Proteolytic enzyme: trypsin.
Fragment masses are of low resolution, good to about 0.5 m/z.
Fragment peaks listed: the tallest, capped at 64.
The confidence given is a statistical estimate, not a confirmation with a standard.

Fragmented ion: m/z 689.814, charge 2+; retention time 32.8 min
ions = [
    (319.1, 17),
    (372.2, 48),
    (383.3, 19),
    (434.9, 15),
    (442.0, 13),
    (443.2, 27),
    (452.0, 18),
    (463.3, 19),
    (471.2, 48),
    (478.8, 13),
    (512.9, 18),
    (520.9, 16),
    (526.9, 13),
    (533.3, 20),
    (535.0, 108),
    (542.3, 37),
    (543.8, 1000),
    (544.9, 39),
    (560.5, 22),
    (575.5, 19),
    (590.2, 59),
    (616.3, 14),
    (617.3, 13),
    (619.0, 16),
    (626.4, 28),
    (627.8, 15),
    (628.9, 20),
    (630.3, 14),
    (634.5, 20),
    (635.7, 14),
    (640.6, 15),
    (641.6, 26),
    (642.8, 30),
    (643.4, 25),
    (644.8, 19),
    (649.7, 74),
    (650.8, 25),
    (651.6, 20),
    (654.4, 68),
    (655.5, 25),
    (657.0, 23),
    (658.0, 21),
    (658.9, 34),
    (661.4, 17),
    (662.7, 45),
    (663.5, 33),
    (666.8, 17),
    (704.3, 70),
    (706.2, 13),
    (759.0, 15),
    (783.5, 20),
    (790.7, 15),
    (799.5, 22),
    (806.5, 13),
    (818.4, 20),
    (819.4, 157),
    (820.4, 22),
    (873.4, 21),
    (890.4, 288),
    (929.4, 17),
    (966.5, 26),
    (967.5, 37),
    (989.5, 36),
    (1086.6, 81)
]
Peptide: EYPVADNGS(fo)VSGR
Posterior probability: 0.75
Also possible: EYPVADNGSVS(fo)GR (confidence 0.10)
Fragment ions (best match):
- y11^2, 543.8
- y9, 890.4
- y8, 819.4
- y11-18^2, 535.0
- y11, 1086.6
- y7, 704.3
- y6, 590.2
- b3-18, 372.2
- b4-18, 471.2
- b5-18, 542.3
- y10, 989.5
- b5, 560.5
- y8 13C, 820.4
- y9-17, 873.4
- a8, 818.4